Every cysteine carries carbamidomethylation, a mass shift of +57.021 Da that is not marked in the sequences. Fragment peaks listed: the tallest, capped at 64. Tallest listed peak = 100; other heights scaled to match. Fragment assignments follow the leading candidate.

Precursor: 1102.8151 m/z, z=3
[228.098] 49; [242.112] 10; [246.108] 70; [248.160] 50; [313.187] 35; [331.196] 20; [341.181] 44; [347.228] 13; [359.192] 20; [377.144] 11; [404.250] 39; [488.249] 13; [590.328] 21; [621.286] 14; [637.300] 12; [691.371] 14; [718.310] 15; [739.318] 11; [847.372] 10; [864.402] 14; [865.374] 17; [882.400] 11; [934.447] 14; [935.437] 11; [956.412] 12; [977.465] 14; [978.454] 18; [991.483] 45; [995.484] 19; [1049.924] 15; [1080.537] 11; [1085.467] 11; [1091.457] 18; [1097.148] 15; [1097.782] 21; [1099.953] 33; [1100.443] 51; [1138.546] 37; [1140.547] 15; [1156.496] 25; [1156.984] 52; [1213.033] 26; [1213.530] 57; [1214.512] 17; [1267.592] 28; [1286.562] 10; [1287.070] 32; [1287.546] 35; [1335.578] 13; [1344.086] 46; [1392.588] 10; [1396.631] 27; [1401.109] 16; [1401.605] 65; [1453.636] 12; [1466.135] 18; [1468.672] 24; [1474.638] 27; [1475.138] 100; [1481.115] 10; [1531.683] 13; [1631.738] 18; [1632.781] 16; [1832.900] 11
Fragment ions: 246.108: b3+; 1213.530: y21++ isotope; 248.160: y2+; 228.098: b3-H2O+; 991.483: y9+; 341.181: b4-H2O+; 404.250: y4+; 1138.546: y10+; 1099.953: y19++; 1267.592: y11+; 1474.638: y25++; 1396.631: y12+; 1213.033: y21++; 1156.496: y20++; 590.328: y5+; 331.196: a4+; 359.192: b4+; 995.484: b9+; 978.454: b9-NH3+; 1466.135: y25-NH3++; 865.374: b8-NH3+; 1401.109: y24++; 1097.148: prec-NH3+++; 718.310: b7-NH3+; 621.286: b6+; 977.465: b9-H2O+; 934.447: y8+; 691.371: y6+; 488.249: b5-H2O+; 347.228: y3+; 882.400: b8+; 377.144: int(FDN); 1392.588: y24-NH3++; 1286.562: y22++
Candidate: SGTIFDNFLITNDEAYAEEFGNETWGVTK plus a calcium ion in place of two protons (+37.947 Da), site not determined, fairly confident, 90%

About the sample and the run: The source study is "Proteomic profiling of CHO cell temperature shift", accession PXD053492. In terms of species, the sample is from Cricetulus griseus. The sample: strain: CHO-K1 (monoclonal antibody producing); material: cells; medium: SFM-II; treatment: 37 °C (no shift). Protease for the digest: trypsin. Mass spectrometer Orbitrap Eclipse, fragmentation HCD.